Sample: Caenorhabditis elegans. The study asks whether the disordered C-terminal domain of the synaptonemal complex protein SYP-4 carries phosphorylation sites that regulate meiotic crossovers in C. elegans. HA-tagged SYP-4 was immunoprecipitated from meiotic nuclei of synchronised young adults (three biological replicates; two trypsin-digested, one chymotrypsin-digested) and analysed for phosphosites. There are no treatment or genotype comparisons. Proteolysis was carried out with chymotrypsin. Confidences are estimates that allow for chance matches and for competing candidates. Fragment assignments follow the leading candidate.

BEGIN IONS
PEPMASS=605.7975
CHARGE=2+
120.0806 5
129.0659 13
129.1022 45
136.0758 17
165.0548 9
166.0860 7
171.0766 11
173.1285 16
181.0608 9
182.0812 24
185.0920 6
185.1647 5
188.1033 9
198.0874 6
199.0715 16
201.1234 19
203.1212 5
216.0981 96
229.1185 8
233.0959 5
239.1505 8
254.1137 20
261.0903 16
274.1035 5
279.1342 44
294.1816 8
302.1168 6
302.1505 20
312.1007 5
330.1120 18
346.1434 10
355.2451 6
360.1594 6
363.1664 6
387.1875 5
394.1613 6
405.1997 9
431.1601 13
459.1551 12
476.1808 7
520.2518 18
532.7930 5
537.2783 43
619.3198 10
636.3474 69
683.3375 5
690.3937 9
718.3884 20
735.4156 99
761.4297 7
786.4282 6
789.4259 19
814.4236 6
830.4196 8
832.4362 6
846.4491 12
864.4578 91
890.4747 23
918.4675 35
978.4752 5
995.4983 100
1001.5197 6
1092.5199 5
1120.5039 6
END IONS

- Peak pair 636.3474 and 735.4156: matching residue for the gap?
  A difference of 99.0682 is observed; it matches valine (V), residue mass 99.0684.

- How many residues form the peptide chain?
  Residue count: 10.

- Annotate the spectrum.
  y8 (995.4983); y6 (735.4156); b2 (216.0981); y7 (864.4578); y5 (636.3474); y4 (537.2783); y1 (182.0812); y6-17 (718.3884); internal EV-28 (201.1234); y4-17 (520.2518); b3-17 (330.1120); Y immonium (136.0758); b2-17 (199.0715); internal ME (261.0903); b4-17 (459.1551); y7-18 (846.4491); y5-17 (619.3198); a2 (188.1033); b7 (830.4196); internal EV (229.1185); b4 (476.1808); y3-18 (363.1664); internal MEV (360.1594); b2-18 (198.0874); internal VVR (355.2451); internal ME-28 (233.0959); y8-17 (978.4752); y9-17 (1092.5199)

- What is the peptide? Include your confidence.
  TNMEVVRQAY (0.99)

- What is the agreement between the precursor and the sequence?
  The mass error is -0.6 ppm, as the calculated m/z is 605.7979.

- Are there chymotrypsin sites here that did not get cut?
  No.

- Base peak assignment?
  For m/z 995.4983, the assignment is y8: the last 8 residues (MEVVRQAY), charge 1+.